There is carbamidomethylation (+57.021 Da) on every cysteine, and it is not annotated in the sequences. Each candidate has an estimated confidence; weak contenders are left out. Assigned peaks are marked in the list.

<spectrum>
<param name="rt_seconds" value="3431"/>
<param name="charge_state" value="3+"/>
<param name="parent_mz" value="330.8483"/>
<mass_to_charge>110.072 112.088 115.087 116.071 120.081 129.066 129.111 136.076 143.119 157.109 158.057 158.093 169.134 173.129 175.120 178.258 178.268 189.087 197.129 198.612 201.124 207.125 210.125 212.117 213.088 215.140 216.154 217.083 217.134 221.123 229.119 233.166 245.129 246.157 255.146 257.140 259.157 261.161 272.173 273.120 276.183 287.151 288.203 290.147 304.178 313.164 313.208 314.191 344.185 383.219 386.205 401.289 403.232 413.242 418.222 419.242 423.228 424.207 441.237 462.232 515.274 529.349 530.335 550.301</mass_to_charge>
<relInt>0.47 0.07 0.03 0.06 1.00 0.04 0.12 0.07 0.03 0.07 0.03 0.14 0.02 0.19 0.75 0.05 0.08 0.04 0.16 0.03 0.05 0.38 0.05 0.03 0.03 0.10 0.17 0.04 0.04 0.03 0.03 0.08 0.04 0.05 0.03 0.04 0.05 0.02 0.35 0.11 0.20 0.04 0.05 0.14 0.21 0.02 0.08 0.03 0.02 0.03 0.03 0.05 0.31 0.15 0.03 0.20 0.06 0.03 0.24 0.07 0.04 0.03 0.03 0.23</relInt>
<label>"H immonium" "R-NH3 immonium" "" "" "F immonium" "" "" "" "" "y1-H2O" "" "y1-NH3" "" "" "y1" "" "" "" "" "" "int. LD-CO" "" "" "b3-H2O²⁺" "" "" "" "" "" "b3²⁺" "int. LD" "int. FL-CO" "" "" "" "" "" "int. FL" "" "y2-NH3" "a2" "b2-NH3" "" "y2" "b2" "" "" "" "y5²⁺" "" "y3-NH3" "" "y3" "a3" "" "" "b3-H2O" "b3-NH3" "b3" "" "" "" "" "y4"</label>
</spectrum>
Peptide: RFHFLDR - 0.99
PTMs: none
Formula: C46H67N15O10
Theoretical neutral mass: 989.5195 Da
Mass error: +3.6 ppm
Source protein: Glyoxalase protein (RHE_CH02471, Q2K7D8)
Residues: 102-108
Protein's organism: Rhizobium etli
Observed mass: 989.523 Da
Order not shown by the fragments: R1-F2

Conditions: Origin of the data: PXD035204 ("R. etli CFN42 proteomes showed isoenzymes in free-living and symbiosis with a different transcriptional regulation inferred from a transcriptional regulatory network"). The sample under study is from Rhizobium etli CFN 42. Conditions of this sample: strain: CFN42; material: bacteroids from root nodules; setting: symbiosis with Phaseolus vulgaris; time: 18 days post-inoculation. Protease used: trypsin. These are HCD spectra acquired on LTQ.